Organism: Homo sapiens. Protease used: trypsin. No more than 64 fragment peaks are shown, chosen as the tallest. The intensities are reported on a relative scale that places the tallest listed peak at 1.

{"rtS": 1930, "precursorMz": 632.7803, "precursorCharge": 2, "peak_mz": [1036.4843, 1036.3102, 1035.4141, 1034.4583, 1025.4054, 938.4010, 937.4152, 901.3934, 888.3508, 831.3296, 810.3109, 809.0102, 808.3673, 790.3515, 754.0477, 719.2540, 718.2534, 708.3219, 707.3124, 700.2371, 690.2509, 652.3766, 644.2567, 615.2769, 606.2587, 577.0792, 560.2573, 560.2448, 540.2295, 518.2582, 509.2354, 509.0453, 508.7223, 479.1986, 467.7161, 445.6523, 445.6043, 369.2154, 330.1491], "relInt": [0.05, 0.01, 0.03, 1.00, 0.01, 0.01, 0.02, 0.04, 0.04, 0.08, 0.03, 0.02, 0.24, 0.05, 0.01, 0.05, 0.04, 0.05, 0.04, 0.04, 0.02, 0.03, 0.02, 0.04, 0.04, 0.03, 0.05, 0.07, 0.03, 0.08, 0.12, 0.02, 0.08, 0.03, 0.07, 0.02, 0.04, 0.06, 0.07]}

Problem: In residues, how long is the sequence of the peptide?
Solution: It has 10 residues.

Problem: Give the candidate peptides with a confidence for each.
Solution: ETPETFY[Phospho]IGK
Reliability: high, 99%

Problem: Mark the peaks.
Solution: y8-H2O++ = 508.7223 | b5-H2O = 540.2295 | y4 = 560.2448 | y5 = 707.3124 | y6-H2O = 790.3515 | y6 = 808.3673 | internal-PETFY[Phospho]I = 831.3296 | y7 = 937.4152 | y8 = 1034.4583

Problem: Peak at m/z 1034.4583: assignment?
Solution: What appears at m/z 1034.4583 is y8, namely the last 8 residues (PETFYIGK), charge 1+.

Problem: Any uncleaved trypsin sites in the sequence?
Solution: It has none.

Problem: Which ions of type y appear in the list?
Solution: y4, y5, y6, y7 and y8.